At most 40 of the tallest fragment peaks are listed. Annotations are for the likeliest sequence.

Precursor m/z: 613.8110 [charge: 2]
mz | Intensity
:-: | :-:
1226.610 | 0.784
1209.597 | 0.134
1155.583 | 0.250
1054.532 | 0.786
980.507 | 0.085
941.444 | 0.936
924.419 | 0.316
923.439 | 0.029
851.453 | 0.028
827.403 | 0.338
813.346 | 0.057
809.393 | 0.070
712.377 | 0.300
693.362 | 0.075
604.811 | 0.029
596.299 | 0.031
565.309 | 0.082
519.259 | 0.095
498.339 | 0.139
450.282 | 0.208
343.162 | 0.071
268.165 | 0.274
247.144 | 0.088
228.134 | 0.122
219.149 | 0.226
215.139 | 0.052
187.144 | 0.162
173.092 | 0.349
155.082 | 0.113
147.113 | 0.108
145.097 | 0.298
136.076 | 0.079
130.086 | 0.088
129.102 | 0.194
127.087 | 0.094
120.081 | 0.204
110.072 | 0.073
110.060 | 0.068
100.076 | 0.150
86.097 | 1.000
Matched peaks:
  86.097 immonium L/I
  120.081 immonium F
  129.102 y_1-H2O
  130.086 y_1-NH3
  145.097 a_2
  147.113 y_1
  155.082 b_2-H2O
  173.092 b_2
  187.144 internal TL-CO
  215.139 internal TL
  228.134 internal LN
  268.165 b_3-H2O
  343.162 internal LND
  450.282 y_3
  519.259 y_8-NH3(2+)
  565.309 y_4
  604.811 precursor-H2O(2+)
  712.377 y_5
  809.393 y_6-H2O
  827.403 y_6
  923.439 y_7-H2O
  924.419 y_7-NH3
  941.444 y_7
  1054.532 y_8
  1155.583 y_9
  1226.610 precursor
First choice: ATLNDFDRFK
How sure: almost certain
Formula: C55H83N15O17 | Calculated monoisotopic mass: 1225.6091 Da | Explained intensity: 85% | Bonds covered: 8 of 9 | Precursor neutral mass: 1225.607 Da

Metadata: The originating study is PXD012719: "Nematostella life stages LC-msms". Origin (species): Nematostella vectensis. Proteolysis was carried out with trypsin. For these measurements the instrument was Q Exactive. Processing: isotope clusters collapsed and converted to charge 1; other peaks left as measured.